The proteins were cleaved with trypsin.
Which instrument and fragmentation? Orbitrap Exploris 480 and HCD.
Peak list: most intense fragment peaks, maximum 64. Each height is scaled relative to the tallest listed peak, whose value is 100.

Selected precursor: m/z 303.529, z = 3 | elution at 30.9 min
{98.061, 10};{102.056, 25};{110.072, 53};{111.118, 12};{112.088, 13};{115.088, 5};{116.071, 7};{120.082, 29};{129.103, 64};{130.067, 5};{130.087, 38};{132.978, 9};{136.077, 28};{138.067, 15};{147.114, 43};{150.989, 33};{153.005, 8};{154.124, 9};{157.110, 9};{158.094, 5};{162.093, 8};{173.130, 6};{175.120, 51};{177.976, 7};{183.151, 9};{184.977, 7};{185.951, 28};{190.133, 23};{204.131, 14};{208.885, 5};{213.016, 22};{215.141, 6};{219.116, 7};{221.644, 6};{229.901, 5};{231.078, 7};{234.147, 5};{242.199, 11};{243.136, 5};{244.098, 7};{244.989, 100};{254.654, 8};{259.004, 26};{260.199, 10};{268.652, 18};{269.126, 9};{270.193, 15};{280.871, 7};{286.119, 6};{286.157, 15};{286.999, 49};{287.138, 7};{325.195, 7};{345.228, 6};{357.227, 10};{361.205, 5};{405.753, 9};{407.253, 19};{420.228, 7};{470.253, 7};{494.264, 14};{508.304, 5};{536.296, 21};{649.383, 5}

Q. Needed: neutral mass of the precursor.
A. 907.565 Da [(m/z − 1.00728) × 3].

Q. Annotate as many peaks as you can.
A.
147.114: y1
260.199: y2
270.193: b2
407.253: b3
204.131: b3^2+
536.296: b4
268.652: b4^2+
649.383: b5
325.195: b5^2+
129.103: y1-H2O
130.087: y1-NH3
242.199: a2
508.304: a4
102.056: imm E
110.072: imm H
112.088: imm R-NH3

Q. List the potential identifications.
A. {"RLHELLK": 0.90, "RIHELLK": 0.05}